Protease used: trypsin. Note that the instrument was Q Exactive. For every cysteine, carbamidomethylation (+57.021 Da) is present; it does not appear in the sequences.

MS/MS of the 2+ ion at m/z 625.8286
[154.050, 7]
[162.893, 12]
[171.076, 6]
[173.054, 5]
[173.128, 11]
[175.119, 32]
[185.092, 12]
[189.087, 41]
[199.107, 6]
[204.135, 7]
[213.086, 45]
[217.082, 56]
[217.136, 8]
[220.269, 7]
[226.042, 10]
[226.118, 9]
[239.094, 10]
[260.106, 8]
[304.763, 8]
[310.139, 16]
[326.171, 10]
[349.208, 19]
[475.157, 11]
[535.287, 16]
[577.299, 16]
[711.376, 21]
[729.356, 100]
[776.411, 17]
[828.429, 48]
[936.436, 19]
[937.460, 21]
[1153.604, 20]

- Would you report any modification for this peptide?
  No, nothing to report.

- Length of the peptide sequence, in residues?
  Residues: 12.

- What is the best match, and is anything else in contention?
  PPDIVGHSSSVR [0.99]

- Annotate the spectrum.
  175.119: y1 | 310.139: b3 | 326.171: internal-PDI | 535.287: y5 | 577.299: y11^2+ | 729.356: y7 | 828.429: y8 | 1153.604: y11